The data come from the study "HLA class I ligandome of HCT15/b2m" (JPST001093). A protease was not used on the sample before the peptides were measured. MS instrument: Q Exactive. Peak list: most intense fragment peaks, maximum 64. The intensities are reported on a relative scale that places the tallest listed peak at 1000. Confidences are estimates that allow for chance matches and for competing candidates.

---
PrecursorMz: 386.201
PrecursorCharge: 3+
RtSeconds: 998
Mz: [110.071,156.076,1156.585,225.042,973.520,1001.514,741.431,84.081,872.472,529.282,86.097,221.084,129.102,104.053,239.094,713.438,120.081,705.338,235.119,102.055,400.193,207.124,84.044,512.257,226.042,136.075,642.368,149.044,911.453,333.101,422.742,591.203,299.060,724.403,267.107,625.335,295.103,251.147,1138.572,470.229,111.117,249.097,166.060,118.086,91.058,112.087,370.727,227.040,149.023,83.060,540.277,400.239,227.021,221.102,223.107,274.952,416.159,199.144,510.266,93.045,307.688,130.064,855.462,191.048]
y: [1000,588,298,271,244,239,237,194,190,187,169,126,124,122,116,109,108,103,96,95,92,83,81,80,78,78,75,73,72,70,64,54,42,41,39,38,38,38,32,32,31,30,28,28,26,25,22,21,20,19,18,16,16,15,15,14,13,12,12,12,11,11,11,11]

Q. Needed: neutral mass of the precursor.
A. The neutral mass is 1155.581 Da, from (m/z − 1.00728) × 3.

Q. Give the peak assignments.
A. 84.044 is imm(E-H2O); 86.097 is imm(L/I); 102.055 is imm(E); 104.053 is imm(M); 110.071 is imm(H); 112.087 is imm(R-NH3); 156.076 is y1; 267.107 is y2-H2O; 400.239 is b3; 416.159 is y3; 512.257 is b4-NH3; 529.282 is b4; 625.335 is b5-NH3; 642.368 is b5; 713.438 is a6; 724.403 is b6-NH3; 741.431 is b6; 872.472 is b7; 973.520 is a8; 1001.514 is b8; 1156.585 is prec

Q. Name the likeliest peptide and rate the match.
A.
1. RRSEIVMEH | 0.99

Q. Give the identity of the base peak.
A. That's imm(H) at m/z 110.071, in other words the immonium ion of histidine.